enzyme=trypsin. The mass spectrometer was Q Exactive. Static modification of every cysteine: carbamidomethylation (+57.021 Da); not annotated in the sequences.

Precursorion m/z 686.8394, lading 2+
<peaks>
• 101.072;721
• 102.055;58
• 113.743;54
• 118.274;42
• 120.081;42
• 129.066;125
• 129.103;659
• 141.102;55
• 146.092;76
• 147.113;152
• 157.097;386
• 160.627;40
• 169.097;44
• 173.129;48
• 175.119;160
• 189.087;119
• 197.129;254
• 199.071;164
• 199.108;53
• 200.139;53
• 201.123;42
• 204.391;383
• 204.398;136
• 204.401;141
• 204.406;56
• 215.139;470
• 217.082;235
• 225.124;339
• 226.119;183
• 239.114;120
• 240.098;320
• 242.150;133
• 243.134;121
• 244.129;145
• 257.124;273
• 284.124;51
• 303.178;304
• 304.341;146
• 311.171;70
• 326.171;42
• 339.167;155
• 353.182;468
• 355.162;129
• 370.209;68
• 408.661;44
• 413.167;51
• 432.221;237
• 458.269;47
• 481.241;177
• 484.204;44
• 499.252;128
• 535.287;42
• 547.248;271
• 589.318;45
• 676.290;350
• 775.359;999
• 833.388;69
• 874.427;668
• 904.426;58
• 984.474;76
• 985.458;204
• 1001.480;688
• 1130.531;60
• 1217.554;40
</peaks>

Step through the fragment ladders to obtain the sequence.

Precursor m/z 686.8394 at 2+ works out to 1371.664 Da neutral mass.

In the y series, reading runs from the C-terminus and begins at water plus a proton (19.018):
y1 175.119: +156.101 = R
y2 303.178: +128.059 = Q
y3 432.221: +129.043 = E
y4 547.248: +115.027 = D
y5 676.290: +129.042 = E
y6 775.359: +99.069 = V
y7 874.427: +99.068 = V
From the last y ion to the intact peptide (MH+): 498.24 = an unassigned stretch

We read the b series from the N-terminus, starting from a proton (1.007):
b2 243.134: +242.127 = maybe E + L/I, or K + N; order not shown
b4 499.252: +256.118 = maybe Q + Q

Result: [242.127 Da][256.118 Da]VVEDEQR, incomplete where a mass is shown.

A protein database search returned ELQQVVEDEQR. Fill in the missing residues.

- EL: calculated 242.127, observed 242.127
- QQ: calculated 256.117, observed 256.118
Its calculated mass is 1371.663 Da, and the precursor gives 1371.664.

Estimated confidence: 0.99
Peaks accounted for: {"175.119": "y1", "303.178": "y2", "432.221": "y3", "547.248": "y4", "676.290": "y5", "775.359": "y6", "874.427": "y7", "243.134": "b2", "499.252": "b4", "984.474": "y8-H2O", "985.458": "y8-NH3", "225.124": "b2-H2O", "353.182": "b3-H2O", "481.241": "b4-H2O", "102.055": "a1", "215.139": "a2", "242.150": "int(LQ)", "257.124": "int(QQ)", "370.209": "int(LQQ)", "101.072": "imm(Q)"}